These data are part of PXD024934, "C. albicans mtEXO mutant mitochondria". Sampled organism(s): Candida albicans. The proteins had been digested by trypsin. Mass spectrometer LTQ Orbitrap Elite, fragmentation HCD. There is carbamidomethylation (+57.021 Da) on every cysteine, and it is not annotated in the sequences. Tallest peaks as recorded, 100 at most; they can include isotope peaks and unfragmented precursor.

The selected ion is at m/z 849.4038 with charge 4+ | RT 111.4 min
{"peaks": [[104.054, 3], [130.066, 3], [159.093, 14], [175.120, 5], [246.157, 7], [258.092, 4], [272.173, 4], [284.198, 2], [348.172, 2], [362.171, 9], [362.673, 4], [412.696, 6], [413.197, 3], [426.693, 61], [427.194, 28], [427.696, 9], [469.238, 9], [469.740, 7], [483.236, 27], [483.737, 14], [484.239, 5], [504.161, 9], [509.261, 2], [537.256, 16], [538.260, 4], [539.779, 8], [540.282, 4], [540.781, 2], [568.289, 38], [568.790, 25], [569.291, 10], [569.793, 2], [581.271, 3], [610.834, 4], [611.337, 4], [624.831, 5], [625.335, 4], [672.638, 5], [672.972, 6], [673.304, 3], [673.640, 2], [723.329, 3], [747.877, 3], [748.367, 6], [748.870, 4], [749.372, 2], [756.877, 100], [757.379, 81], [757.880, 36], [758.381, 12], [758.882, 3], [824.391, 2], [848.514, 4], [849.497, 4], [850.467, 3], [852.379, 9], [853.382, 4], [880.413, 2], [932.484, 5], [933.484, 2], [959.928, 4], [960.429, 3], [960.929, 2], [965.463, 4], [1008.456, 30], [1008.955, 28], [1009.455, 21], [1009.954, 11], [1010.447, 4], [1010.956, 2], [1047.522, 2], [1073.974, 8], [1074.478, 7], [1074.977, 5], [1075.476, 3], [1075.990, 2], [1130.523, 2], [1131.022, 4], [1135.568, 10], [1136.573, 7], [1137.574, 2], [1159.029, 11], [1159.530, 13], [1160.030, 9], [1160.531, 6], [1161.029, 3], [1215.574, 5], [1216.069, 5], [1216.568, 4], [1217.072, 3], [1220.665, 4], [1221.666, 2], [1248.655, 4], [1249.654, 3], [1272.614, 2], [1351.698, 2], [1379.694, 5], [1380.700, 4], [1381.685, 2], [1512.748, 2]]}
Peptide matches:
- RGEGHWEILGIMPCMDPPRDDTAATVNEAR | confident, 99%
Mods: only the fixed ones
Precursor error: +6.1 ppm
Bonds covered: 14 of 29
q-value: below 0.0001
From protein: Plasma membrane ATPase 1 (PMA1, P28877)
Taxon: Candida albicans
Observed mass: 3393.586 Da
Residues the ladder does not order: R1-H5, C14-D16, P17-D20, T22-E28
Ion assignments:
175.120  y1
246.157  y2
932.484  y9
1047.522  y10
1512.748  y14
756.877  y14^2
959.928  y17^2
1008.456  y18^2
672.638  y18^3
1073.974  y19^2
1130.523  y20^2
1159.029  y21^2
1215.574  y22^2
537.256  b5
723.329  b6
362.171  b6^2
852.379  b7
426.693  b7^2
965.463  b8
483.236  b8^2
539.779  b9^2
1135.568  b10
568.289  b10^2
1248.655  b11
624.831  b11^2
1379.694  b12
747.877  y14-H2O^2
748.367  y14-NH3^2
509.261  a5
1220.665  a11
1351.698  a12
258.092  internal-PC
284.198  internal-ILG
504.161  internal-PCMD
581.271  internal-PPRDD
104.054  M immonium
159.093  W immonium
362.673  b6^2+i
427.194  b7^2+i
427.696  b7^2+2i
483.737  b8^2+i
484.239  b8^2+2i
538.260  b5+i
540.282  b9^2+i
540.781  b9^2+2i
568.790  b10^2+i
569.291  b10^2+2i
569.793  b10^2+3i
625.335  b11^2+i
672.972  y18^3+i
673.304  y18^3+2i
673.640  y18^3+3i
748.870  y14-NH3^2+i
749.372  y14-NH3^2+2i
757.379  y14^2+i
757.880  y14^2+2i
758.381  y14^2+3i
853.382  b7+i
933.484  y9+i
960.429  y17^2+i
960.929  y17^2+2i
1008.955  y18^2+i
1009.455  y18^2+2i
1009.954  y18^2+3i
1074.478  y19^2+i
1074.977  y19^2+2i
1075.476  y19^2+3i
1131.022  y20^2+i
1136.573  b10+i
1137.574  b10+2i
1159.530  y21^2+i
1160.030  y21^2+2i
1160.531  y21^2+3i
1216.069  y22^2+i
1216.568  y22^2+2i
1217.072  y22^2+3i
1221.666  a11+i
1249.654  b11+i
1380.700  b12+i